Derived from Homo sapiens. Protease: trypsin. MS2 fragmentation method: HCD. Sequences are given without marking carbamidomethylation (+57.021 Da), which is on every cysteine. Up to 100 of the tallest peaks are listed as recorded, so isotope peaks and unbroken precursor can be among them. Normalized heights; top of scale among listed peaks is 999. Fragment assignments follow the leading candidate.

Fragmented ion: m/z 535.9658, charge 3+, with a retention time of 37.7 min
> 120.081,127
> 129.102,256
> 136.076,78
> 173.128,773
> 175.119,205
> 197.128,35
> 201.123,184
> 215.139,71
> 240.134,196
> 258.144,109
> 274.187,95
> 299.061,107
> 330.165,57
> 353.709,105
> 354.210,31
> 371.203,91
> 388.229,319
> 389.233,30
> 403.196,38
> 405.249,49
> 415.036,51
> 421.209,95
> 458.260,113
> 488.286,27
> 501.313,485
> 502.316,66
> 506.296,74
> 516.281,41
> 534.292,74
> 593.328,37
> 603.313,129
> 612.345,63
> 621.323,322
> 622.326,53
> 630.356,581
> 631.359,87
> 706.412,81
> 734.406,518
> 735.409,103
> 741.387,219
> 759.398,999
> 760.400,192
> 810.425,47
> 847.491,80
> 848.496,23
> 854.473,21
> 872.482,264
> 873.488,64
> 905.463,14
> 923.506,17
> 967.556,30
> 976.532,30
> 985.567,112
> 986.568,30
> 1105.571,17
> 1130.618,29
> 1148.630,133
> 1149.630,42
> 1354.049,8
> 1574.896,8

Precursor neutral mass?
Taking the proton mass 1.00728 off the m/z and then multiplying by 3 gives 1604.876 Da.

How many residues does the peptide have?
13 residues.

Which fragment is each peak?
immonium Y at 136.076 | a2 at 173.128 | y1 at 175.119 | b2 at 201.123 | int EK-H2O at 240.134 | int EK at 258.144 | y2 at 274.187 | b3 at 330.165 | y3-NH3 at 371.203 | y3 at 388.229 | y3+i at 389.233 | int EKY-H2O at 403.196 | int KYI at 405.249 | int EKY at 421.209 | b4 at 458.260 | y4 at 501.313 | y4+i at 502.316 | int LEKY at 534.292 | a5 at 593.328 | b5-H2O at 603.313 | y5-H2O at 612.345 | b5 at 621.323 | b5+i at 622.326 | y5 at 630.356 | y5+i at 631.359 | a6 at 706.412 | b6 at 734.406 | b6+i at 735.409 | y6-H2O at 741.387 | y6 at 759.398 | y6+i at 760.400 | b7 at 847.491 | b7+i at 848.496 | y7-H2O at 854.473 | y7 at 872.482 | y7+i at 873.488 | y8-H2O at 967.556 | b8 at 976.532 | y8 at 985.567 | y8+i at 986.568 | b9 at 1105.571 | y9-H2O at 1130.618 | y9 at 1148.630 | y9+i at 1149.630

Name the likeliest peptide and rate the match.
SLEKYIIEELNVR
Match probability: 99%
Not ruled out: none in contention